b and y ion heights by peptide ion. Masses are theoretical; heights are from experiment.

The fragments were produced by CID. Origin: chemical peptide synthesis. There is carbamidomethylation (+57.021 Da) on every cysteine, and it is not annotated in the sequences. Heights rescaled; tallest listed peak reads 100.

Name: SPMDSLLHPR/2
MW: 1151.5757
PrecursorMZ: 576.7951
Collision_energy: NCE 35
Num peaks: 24
175.119 7 y1
185.092 7 b2
272.172 84 y2
316.133 4 b3
318.203 2 y5 2+
361.719 4 y6 2+
409.231 100 y3
419.233 6 y7 2+
431.159 36 b4
441.213 1 b8 2+
484.753 41 y8 2+
489.739 4 b9 2+
518.192 9 b5
522.315 63 y4
533.279 55 y9 2+
631.276 14 b6
635.399 20 y5
722.431 57 y6
744.360 33 b7
837.458 50 y7
881.419 88 b8
968.498 24 y8
978.471 4 b9
1065.551 1 y9

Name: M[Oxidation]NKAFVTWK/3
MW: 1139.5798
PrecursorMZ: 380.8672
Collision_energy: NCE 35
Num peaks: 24
147.113 4 y1
167.100 1 y2 2+
217.624 24 y3 2+
231.112 4 b4 2+
262.086 2 b2
267.158 28 y4 2+
304.647 25 b5 2+
333.192 13 y2
340.692 62 y5 2+
354.181 40 b6 2+
376.211 1 y6 2+
390.181 6 b3
404.705 2 b7 2+
434.240 100 y3
440.258 8 y7 2+
461.218 27 b4
497.279 11 y8 2+
497.744 7 b8 2+
533.308 63 y4
608.286 29 b5
680.377 9 y5
707.354 3 b6
751.414 1 y6
808.402 1 b7

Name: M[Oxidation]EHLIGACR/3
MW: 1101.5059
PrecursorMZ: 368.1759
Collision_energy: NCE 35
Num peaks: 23
168.078 1 y2 2+
175.119 1 y1
203.597 4 y3 2+
207.576 1 b3 2+
232.108 19 y4 2+
264.118 3 b4 2+
277.085 1 b2
288.650 21 y5 2+
320.660 22 b5 2+
335.150 15 y2
345.192 3 y6 2+
384.689 1 b7 2+
406.187 6 y3
413.721 11 y7 2+
414.144 11 b3
463.208 100 y4
478.243 9 y8 2+
527.228 15 b4
576.292 4 y5
640.312 4 b5
689.376 1 y6
697.334 2 b6
768.371 1 b7

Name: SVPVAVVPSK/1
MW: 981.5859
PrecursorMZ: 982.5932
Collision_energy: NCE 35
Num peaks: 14
284.160 1 b3
331.198 41 y3
383.229 1 b4
430.266 44 y4
454.266 13 b5
529.334 14 y5
553.334 52 b6
600.372 21 y6
652.403 20 b7
699.440 4 y7
749.456 3 b8
796.493 100 y8
836.488 3 b9
895.561 1 y9

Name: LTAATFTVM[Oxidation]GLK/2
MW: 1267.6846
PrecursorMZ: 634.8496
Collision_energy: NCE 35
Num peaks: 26
215.139 9 b2
260.197 1 y2
286.176 5 b3
317.218 17 y3
332.689 1 y6 2+
357.213 20 b4
406.223 1 y7 2+
456.747 4 y8 2+
458.261 15 b5
464.254 20 y4
492.265 3 y9 2+
527.784 11 y10 2+
563.322 23 y5
578.308 7 y11 2+
605.329 16 b6
664.370 57 y6
706.377 6 b7
805.445 4 b8
811.438 95 y7
912.486 100 y8
952.481 10 b9
983.523 36 y9
1009.502 3 b10
1054.560 71 y10
1122.586 25 b11
1155.608 4 y11

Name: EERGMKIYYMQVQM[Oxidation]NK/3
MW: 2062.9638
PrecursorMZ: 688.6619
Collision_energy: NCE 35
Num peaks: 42
204.599 1 y3 2+
208.100 1 b3 2+
259.092 3 b2
261.156 7 y2
302.131 1 b5 2+
318.163 1 y5 2+
366.179 2 b6 2+
382.192 1 y6 2+
408.191 21 y3
415.194 12 b3
422.721 34 b7 2+
447.712 12 y7 2+
472.215 9 b4
504.253 30 b8 2+
529.244 12 y8 2+
536.250 38 y4
585.784 29 b9 2+
603.255 45 b5
610.776 8 y9 2+
635.318 79 y5
651.305 31 b10 2+
715.334 28 b11 2+
731.350 51 b6
731.365 51 y11 2+
763.377 61 y6
764.868 46 b12 2+
825.396 5 y13 2+
828.897 31 b13 2+
844.435 33 b7
894.417 100 y7
902.415 18 b14 2+
903.447 9 y14 2+
967.968 1 y15 2+
1007.498 19 b8
1057.480 52 y8
1170.561 9 b9
1220.544 19 y9
1301.602 4 b10
1333.628 2 y10
1429.660 1 b11
1461.723 1 y11
1528.729 1 b12

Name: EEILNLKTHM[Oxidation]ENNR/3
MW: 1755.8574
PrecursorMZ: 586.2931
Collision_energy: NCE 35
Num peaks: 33
175.119 1 y1
202.106 1 y3 2+
259.092 9 b2
266.627 1 y4 2+
289.162 1 y2
340.145 4 y5 2+
372.177 4 b3
403.205 5 y3
408.674 7 y6 2+
459.198 13 y7 2+
471.269 1 b8 2+
485.261 2 b4
523.246 39 y8 2+
532.247 9 y4
539.798 3 b9 2+
579.788 20 y9 2+
599.304 1 b5
613.316 1 b10 2+
636.809 100 y10 2+
677.837 1 b11 2+
679.283 14 y5
693.351 81 y11 2+
712.388 1 b6
749.893 55 y12 2+
791.880 1 b13 2+
814.415 2 y13 2+
816.342 2 y6
840.483 1 b7
917.389 4 y7
941.530 1 b8
1045.484 1 y8
1078.589 1 b9
1158.568 1 y9

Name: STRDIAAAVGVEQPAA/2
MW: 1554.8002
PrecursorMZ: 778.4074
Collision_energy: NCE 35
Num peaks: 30
258.145 3 y3
345.188 1 b3
386.203 1 y4
443.243 1 b9 2+
460.215 2 b4
515.246 2 y5
521.288 1 b11 2+
573.299 9 b5
614.314 6 y6
644.336 12 b6
671.336 19 y7
684.367 37 y14 2+
698.365 26 b14 2+
715.373 25 b7
733.884 100 b15 2+
734.891 26 y15 2+
770.404 15 y8
786.410 4 b8
841.441 19 y9
885.479 12 b9
912.479 10 y10
942.500 3 b10
983.516 4 y11
1041.569 7 b11
1096.600 2 y12
1170.611 3 b12
1211.627 2 y13
1298.670 8 b13
1367.728 1 y14
1395.723 1 b14

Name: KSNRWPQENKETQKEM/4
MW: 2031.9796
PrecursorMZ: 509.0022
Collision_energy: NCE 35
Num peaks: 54
150.058 1 y1
162.764 1 b4 3+
204.102 1 y3 2+
216.134 1 b2
257.142 1 b6 3+
268.131 1 y4 2+
279.101 1 y2
298.485 1 y7 3+
318.655 1 y5 2+
330.177 1 b3
336.499 1 y8 3+
336.682 1 b5 2+
379.513 1 y9 3+
383.176 1 y6 2+
385.209 2 b6 2+
407.196 3 y3
422.199 1 y10 3+
423.555 2 b10 3+
447.223 3 y7 2+
449.238 3 b7 2+
466.569 5 b11 3+
486.278 2 b4
504.245 1 y8 2+
513.759 2 b8 2+
535.254 2 y4
568.611 4 y13 3+
568.766 4 y9 2+
570.781 4 b9 2+
585.636 21 b14 3+
606.625 16 y14 3+
628.650 26 b15 3+
632.796 3 y10 2+
634.828 39 b10 2+
635.635 100 y15 3+
636.302 50 y5
672.358 8 b5
681.322 27 y11 2+
699.350 6 b11 2+
749.873 1 b12 2+
765.345 4 y6
769.410 1 b6
774.362 1 y12 2+
813.903 6 b13 2+
852.412 1 y13 2+
893.440 1 y7
897.469 1 b7
909.434 1 y14 2+
942.472 1 b15 2+
1007.483 1 y8
1026.512 1 b8
1136.525 1 y9
1140.554 1 b9
1264.584 1 y10
1498.740 1 b12

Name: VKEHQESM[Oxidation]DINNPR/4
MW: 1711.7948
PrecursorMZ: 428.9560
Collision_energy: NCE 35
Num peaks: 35
136.589 1 y2 2+
175.119 1 y1
193.611 1 y3 2+
228.171 1 b2
250.632 4 y4 2+
272.172 9 y2
307.174 2 y5 2+
311.669 1 b5 2+
329.152 1 b8 3+
357.213 1 b3
364.688 1 y6 2+
367.494 5 b9 3+
376.190 1 b6 2+
386.215 11 y3
405.189 73 b10 3+
438.206 1 y7 2+
443.203 13 b11 3+
481.722 11 y8 2+
493.224 2 b8 2+
494.272 1 b4
495.884 1 y12 3+
500.258 100 y4
513.568 1 b13 3+
538.583 1 y13 3+
546.243 1 y9 2+
550.737 66 b9 2+
607.280 14 b10 2+
613.342 1 y5
622.331 1 b5
664.301 4 b11 2+
721.322 1 b12 2+
728.369 1 y6
751.373 1 b6
875.404 1 y7
985.441 1 b8

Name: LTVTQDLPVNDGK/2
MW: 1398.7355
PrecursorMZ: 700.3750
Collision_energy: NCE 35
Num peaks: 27
204.134 1 y2
215.139 1 b2
314.207 1 b3
315.166 1 y6 2+
319.161 4 y3
415.255 6 b4
429.222 1 y8 2+
433.204 11 y4
493.251 2 y9 2+
532.273 2 y5
543.314 11 b5
593.309 18 y11 2+
629.325 100 y6
643.833 4 y12 2+
658.341 14 b6
742.409 19 y7
771.425 22 b7
857.436 34 y8
868.477 1 b8
967.546 8 b9
985.495 17 y9
1081.589 3 b10
1086.543 28 y10
1185.611 9 y11
1196.616 8 b11
1253.637 1 b12
1286.659 1 y12

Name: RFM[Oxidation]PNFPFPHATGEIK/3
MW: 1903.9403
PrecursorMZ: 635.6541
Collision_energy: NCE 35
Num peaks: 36
226.110 1 b3 2+
260.197 21 y2
274.158 1 y5 2+
304.177 2 b2
331.658 4 b5 2+
378.206 4 y7 2+
389.239 2 y3
405.192 17 b6 2+
426.732 32 y8 2+
446.261 2 y4
451.212 12 b3
453.718 4 b7 2+
500.267 3 y9 2+
527.252 4 b8 2+
547.309 10 y5
548.793 11 y10 2+
618.346 60 y6
622.327 9 y11 2+
644.308 7 b10 2+
662.308 10 b5
679.827 9 b11 2+
755.405 10 y7
758.861 4 b13 2+
801.393 3 y14 2+
809.376 29 b6
823.383 100 b14 2+
852.457 45 y8
874.927 2 y15 2+
879.925 24 b15 2+
906.429 1 b7
999.526 5 y9
1053.497 19 b8
1096.579 8 y10
1150.550 1 b9
1243.647 1 y11
1287.609 1 b10